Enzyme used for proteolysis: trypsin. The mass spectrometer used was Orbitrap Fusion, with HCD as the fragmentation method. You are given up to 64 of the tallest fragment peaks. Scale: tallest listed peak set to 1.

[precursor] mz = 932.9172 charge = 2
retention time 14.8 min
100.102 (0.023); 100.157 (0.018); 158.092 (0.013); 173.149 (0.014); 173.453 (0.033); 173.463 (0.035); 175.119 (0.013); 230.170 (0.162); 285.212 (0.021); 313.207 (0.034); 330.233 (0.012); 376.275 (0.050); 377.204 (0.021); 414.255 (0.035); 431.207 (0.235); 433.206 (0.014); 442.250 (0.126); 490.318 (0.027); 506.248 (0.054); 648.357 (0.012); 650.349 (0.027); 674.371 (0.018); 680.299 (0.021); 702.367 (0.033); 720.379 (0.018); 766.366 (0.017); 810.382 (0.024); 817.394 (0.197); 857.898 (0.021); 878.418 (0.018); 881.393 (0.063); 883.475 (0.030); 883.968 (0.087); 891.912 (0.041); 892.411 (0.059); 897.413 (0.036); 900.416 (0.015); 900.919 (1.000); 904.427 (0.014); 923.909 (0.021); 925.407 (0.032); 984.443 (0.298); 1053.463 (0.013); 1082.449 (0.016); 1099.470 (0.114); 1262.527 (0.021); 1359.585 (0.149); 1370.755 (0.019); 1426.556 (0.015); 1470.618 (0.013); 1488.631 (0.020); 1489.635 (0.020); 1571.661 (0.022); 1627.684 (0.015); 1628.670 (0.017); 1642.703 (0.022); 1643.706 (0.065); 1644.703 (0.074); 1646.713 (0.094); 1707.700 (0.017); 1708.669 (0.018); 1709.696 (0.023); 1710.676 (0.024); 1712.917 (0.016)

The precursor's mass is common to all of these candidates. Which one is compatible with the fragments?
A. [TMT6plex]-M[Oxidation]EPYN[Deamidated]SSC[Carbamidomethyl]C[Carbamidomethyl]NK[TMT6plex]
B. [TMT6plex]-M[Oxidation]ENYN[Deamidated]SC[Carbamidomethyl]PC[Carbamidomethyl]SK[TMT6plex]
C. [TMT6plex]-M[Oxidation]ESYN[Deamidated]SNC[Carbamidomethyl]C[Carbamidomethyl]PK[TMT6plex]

A, namely [TMT6plex]-M[Oxidation]EPYN[Deamidated]SSC[Carbamidomethyl]C[Carbamidomethyl]NK[TMT6plex]. Matching the b and y ions to the spectrum gives 15 for A, 7 for B and 6 for C.

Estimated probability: 99%
Explained peaks: 376.275: y1+; 490.318: y2+; 650.349: y3+; 810.382: y4+; 897.413: y5+; 984.443: y6+; 1099.470: y7+; 1262.527: y8+; 1359.585: y9+; 680.299: y9++; 1488.631: y10+; 377.204: b1+; 506.248: b2+; 766.366: b4+; 881.393: b5+; 1082.449: y7-NH3+; 1470.618: y10-H2O+; 442.250: b2-CH4SO+; 702.367: b4-CH4SO+; 817.394: b5-CH4SO+; 904.427: b6-CH4SO+; 900.919: precursor-CH4SO++; 923.909: precursor-H2O++; 230.170: tag ion; 1489.635: y10+ iso1